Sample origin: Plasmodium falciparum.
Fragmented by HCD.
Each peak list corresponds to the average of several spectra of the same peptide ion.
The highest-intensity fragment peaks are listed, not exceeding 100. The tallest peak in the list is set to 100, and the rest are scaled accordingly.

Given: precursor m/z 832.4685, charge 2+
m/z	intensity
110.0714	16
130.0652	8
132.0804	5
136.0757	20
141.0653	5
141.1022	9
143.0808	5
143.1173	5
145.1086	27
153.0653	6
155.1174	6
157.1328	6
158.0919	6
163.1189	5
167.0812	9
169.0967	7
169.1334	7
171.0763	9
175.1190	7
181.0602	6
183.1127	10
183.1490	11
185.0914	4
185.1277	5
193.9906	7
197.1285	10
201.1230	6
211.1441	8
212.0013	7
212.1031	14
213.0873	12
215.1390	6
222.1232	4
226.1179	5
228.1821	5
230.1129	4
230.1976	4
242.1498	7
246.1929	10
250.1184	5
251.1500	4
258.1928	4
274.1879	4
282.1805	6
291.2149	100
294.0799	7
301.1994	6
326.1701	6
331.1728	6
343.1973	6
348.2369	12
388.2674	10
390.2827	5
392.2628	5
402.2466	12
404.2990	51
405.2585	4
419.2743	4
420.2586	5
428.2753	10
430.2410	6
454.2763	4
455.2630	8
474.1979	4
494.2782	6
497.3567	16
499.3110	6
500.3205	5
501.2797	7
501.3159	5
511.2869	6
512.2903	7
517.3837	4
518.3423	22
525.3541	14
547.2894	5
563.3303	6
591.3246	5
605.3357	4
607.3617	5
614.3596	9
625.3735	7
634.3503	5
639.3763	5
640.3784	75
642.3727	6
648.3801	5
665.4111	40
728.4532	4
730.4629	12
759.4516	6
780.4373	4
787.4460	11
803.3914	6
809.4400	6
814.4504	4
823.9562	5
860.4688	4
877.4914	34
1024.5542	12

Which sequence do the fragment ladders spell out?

The 2+ precursor at m/z 832.4685 corresponds to a neutral mass of 1662.922 Da.

y series | from C-terminus | start H2O + H+ (19.018):
y1 291.2149: +272.1971 = K(+144.10)
y2 404.2990: +113.0841 = L/I
y3 518.3423: +114.0433 = N
y4 665.4111: +147.0688 = F
y5 780.4373: +115.0262 = D
y6 877.4914: +97.0541 = P
y7 1024.5542: +147.0628 = F
Step from the final y ion to the whole peptide (MH+): 639.38 = a gap, left open

b ladder from the N-terminus, baseline proton = 1.007:
b1 258.1928: +257.1855 = L/I with the terminal +144.10
b(n) 525.3541: +267.1613 = a gap, left open
b(n) 640.3784: +115.0243 = D
b(n) 787.4460: +147.0676 = F

So far the sequence reads (itraq4)-L{267.1613}DFPDFNLK(itraq4), with masses in place of the unread parts. L = Leu or Ile.

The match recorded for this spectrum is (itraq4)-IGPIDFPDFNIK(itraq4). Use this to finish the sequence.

GPI accounts for the 267.1613 gap (calc. 267.158).
The whole peptide comes to 1662.922 Da, against 1662.922 measured.

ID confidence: almost certain, 99%
Fragment assignments:
| m/z | ion |
|---|---|
| 145.1086 | whole tag |
| 183.1490 | int(PI-CO) |
| 185.0914 | int(PD-CO) |
| 211.1441 | int(PI) |
| 213.0873 | int(PD) |
| 230.1976 | a1 |
| 258.1928 | b1 |
| 274.1879 | y1-NH3 |
| 291.2149 | y1 |
| 326.1701 | int(PID) |
| 404.2990 | y2 |
| 430.2410 | y6-H2O++ |
| 474.1979 | int(PDFN) |
| 497.3567 | a4 |
| 501.3159 | y3-NH3 |
| 518.3423 | y3 |
| 525.3541 | b4 |
| 640.3784 | b5 |
| 648.3801 | y4-NH3 |
| 665.4111 | y4 |
| 759.4516 | a6 |
| 780.4373 | y5 |
| 787.4460 | b6 |
| 823.9562 | precursor-NH3++ |
| 860.4688 | y6-NH3 |
| 877.4914 | y6 |
| 1024.5542 | y7 |